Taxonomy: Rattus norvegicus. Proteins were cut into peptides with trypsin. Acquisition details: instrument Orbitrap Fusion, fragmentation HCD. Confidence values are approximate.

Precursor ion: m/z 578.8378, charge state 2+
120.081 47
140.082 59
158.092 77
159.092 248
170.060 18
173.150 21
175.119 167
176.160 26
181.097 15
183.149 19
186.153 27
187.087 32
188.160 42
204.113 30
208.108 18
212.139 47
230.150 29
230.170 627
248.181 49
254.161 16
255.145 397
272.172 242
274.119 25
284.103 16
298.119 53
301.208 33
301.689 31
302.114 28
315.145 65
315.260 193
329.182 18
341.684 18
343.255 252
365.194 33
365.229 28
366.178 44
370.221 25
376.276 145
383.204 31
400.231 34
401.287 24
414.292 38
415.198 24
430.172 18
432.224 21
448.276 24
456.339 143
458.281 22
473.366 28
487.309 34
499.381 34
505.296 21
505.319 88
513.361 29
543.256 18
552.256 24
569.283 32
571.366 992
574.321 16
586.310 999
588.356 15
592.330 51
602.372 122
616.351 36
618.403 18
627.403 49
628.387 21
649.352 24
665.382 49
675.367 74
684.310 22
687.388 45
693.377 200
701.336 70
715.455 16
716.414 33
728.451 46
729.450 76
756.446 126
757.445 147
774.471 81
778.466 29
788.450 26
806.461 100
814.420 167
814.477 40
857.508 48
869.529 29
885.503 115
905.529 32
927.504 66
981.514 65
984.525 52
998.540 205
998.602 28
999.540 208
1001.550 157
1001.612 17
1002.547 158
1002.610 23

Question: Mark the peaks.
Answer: 175.119 [y1], 272.172 [y2], 400.231 [y3], 586.310 [y4], 701.336 [y5], 814.420 [y6], 343.255 [b1], 456.339 [b2], 571.366 [b3], 757.445 [b4], 885.503 [b5], 158.092 [y1-NH3], 254.161 [y2-H2O], 255.145 [y2-NH3], 383.204 [y3-NH3], 569.283 [y4-NH3], 684.310 [y5-NH3], 315.260 [a1], 729.450 [a4], 857.508 [a5], 274.119 [int. DW-CO], 302.114 [int. DW], 315.145 [int. WQ], 415.198 [int. LDW], 430.172 [int. DWQ], 543.256 [int. LDWQ], 159.092 [immonium W], 230.170 [cleaved tag]

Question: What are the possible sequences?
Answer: (+229.16)-ILDWQPR, probability 99%

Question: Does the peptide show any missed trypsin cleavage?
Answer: It has none.

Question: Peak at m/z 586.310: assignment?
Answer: That's y4 at m/z 586.310, in other words the last 4 residues (WQPR), charge 1+.